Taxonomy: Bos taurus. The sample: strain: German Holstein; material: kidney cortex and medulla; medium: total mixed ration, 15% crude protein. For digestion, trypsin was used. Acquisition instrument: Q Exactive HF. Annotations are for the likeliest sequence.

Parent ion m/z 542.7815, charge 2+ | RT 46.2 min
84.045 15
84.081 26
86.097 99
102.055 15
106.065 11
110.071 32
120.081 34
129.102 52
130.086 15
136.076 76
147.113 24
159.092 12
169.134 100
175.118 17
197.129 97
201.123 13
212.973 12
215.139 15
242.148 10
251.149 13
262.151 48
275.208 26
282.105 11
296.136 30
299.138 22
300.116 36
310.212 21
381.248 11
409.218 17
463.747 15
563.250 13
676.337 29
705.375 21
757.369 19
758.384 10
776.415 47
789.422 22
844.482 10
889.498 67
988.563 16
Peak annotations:
175.118  y1
262.151  y2
563.250  y4
676.337  y5
789.422  y6
463.747  y7++
296.136  b3
409.218  b4
86.097  imm(L/I)
110.071  imm(H)
159.092  imm(W)
Leading candidate: GTHLLWDSR - 0.99
Precursor error: +2.1 ppm
Cleavages seen: 6 of 8
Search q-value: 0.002
Measured neutral mass: 1083.548 Da
Order not shown by the fragments: G1-T2, W6-D7